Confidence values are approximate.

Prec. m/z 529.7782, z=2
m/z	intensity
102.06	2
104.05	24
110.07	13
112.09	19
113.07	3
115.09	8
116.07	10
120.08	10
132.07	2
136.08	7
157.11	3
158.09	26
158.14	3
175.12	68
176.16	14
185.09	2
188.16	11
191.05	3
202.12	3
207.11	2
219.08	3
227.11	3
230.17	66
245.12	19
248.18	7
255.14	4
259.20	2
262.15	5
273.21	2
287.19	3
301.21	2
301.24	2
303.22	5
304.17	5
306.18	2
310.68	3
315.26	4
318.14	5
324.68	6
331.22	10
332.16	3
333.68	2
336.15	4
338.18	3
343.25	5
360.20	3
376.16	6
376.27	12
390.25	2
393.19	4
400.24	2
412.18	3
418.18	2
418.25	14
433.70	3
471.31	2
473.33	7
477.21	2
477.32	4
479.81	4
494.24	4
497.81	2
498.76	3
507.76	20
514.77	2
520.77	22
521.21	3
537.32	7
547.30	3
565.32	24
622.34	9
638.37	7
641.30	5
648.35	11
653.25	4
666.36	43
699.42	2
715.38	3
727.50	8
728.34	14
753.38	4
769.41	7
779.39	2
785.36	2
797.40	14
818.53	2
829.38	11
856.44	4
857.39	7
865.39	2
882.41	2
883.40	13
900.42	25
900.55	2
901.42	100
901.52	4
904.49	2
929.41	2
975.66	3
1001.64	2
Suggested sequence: (+229.16)-TSFTMSR
Confidence: 0.99
Competing matches: none close
Elemental formula: C42[13C]4H76N11[15N]O14S | Precursor mass error: -1.0 ppm | Explained intensity: 52% | Backbone bonds with an ion: 6 of 6 | Neutral mass: 1057.542 Da | Order not shown by the fragments: none
Matched peaks:
104.05  immonium M
112.09  immonium R-NH3
120.08  immonium F
157.11  y1-H2O
158.09  y1-NH3
175.12  y1
230.17  intact tag
245.12  y2-NH3
262.15  y2
303.22  a1
318.14  SFT-H2O internal
331.22  b1
336.15  SFT internal
376.16  y3-NH3
390.25  a2
393.19  y3
400.24  b2-H2O
418.25  b2
477.21  y4-NH3
494.24  y4
520.77  precursor-H2O 2+
537.32  a3
547.30  b3-H2O
565.32  b3
638.37  a4
641.30  y5
648.35  b4-H2O
666.36  b4
728.34  y6
769.41  a5
779.39  b5-H2O
797.40  b5

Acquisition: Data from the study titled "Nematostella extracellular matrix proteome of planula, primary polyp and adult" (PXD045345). Sample origin: Nematostella vectensis. Sample details: material: decellularized mesoglea (extracellular matrix). Digestion was done with trypsin. The instrument was Q Exactive.